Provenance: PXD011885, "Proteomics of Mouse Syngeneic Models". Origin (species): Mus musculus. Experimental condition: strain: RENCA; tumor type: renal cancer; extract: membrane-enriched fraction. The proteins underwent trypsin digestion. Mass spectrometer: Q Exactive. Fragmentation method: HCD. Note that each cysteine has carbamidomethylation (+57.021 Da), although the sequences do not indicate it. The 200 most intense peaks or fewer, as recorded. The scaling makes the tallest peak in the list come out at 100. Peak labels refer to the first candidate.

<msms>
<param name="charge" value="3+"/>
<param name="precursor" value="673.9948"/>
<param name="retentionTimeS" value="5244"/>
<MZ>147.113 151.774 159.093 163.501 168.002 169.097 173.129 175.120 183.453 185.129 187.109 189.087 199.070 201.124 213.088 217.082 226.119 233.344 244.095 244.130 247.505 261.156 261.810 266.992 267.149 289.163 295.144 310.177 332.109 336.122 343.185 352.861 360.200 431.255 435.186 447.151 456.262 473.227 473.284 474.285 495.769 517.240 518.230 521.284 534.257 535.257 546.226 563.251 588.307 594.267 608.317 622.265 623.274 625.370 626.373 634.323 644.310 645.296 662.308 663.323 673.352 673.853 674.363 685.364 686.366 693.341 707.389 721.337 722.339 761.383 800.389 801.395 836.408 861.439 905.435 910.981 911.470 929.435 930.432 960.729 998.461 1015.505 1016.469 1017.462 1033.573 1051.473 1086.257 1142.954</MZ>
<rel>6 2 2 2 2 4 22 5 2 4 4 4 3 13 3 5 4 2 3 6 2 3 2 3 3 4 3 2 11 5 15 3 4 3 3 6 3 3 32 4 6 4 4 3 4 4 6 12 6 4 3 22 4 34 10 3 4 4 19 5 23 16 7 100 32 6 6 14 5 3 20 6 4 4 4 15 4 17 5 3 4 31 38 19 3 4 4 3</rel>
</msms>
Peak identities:
175.120 → y1+
289.163 → y2+
360.200 → y3+
473.284 → y4+
588.307 → y5+
685.364 → y6+
343.185 → y6++
800.389 → y7+
929.435 → y8+
1016.469 → y9+
244.095 → b2+
563.251 → b5+
662.308 → b6+
761.383 → b7+
905.435 → b9+
456.262 → y4-NH3+
998.461 → y9-H2O+
447.151 → b4-NH3+
546.226 → b5-NH3+
644.310 → b6-H2O+
645.296 → b6-NH3+
634.323 → a6+
169.097 → int VS-H2O
185.129 → int LA
187.109 → int VS
189.087 → int SE-CO
199.070 → int SE-H2O
213.088 → int DP
217.082 → int SE
226.119 → int VSG-H2O
244.130 → int VSG
332.109 → int SED
336.122 → int DYG
435.186 → int DYGV
474.285 → y4+ iso1
686.366 → y6+ iso1
801.395 → y7+ iso1
930.432 → y8+ iso1
First choice: QDYGVVVSGVSEDPDLANR 0.99
Modified residues: none; Molecular formula: C85H134N24O33; Calculated monoisotopic mass: 2018.9545 Da; Matched intensity: 53%; Backbone bonds with an ion: 14 of 18; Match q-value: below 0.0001; Protein match: Cadherin-16 (Cdh16, O88338); Protein positions: 682-700; Organism: Mus musculus; Neutral mass: 2018.963 Da; Residues whose order the peaks leave open: Q1-D2, Y3-V5, S8-G9